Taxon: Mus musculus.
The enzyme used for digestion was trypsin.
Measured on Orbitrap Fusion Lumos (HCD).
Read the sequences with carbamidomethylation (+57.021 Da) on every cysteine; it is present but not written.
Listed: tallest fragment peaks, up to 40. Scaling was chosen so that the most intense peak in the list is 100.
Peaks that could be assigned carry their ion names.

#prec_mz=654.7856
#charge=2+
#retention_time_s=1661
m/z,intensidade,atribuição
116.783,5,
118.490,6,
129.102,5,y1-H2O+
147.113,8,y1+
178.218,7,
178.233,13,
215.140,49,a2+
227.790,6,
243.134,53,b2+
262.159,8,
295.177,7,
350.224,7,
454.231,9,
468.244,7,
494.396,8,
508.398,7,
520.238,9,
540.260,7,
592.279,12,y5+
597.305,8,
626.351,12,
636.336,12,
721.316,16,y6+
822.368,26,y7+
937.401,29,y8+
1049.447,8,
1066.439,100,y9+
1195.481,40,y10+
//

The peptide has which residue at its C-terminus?
Lysine (K)

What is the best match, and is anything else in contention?
IEEDTENMAEK [0.99]

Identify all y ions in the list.
y1, y5, y6, y7, y8, y9 and y10.

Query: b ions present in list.
b2.

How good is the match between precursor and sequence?
With a calculated m/z of 654.7848, the error comes to +1.2 ppm.